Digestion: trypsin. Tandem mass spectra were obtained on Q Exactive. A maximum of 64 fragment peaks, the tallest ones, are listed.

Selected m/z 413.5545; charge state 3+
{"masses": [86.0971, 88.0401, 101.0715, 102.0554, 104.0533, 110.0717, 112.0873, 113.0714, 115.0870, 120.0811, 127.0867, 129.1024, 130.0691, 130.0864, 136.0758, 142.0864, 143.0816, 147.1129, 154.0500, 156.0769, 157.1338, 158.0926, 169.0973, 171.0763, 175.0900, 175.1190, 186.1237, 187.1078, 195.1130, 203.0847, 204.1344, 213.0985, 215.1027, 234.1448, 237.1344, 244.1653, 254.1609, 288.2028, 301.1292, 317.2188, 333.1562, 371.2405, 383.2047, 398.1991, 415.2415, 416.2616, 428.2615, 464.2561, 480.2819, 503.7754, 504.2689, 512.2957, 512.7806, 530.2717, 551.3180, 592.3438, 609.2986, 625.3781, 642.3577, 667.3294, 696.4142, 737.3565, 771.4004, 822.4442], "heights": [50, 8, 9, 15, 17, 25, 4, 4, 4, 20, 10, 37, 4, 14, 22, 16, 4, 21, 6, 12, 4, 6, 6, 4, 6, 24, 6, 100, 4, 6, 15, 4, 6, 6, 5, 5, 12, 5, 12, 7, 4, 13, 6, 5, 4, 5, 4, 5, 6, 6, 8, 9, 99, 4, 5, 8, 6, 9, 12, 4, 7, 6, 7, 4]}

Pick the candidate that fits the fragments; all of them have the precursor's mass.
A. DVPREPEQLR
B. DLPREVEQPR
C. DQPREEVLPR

A (DVPREPEQLR).

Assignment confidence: 99%
Assigned peaks:
86.0971,immonium L/I
88.0401,a(1)
101.0715,immonium Q
102.0554,immonium E
112.0873,immonium R-NH3
158.0926,y(1)-NH3
175.1190,y(1)
187.1078,a(2)
215.1027,b(2)
254.1609,int. PR
288.2028,y(2)
383.2047,int. PRE
416.2616,y(3)
464.2561,y(7) 2+
503.7754,y(8)-H2O 2+
504.2689,y(8)-NH3 2+
512.7806,y(8) 2+
609.2986,int. PREPE
642.3577,y(5)
737.3565,int. PREPEQ
771.4004,y(6)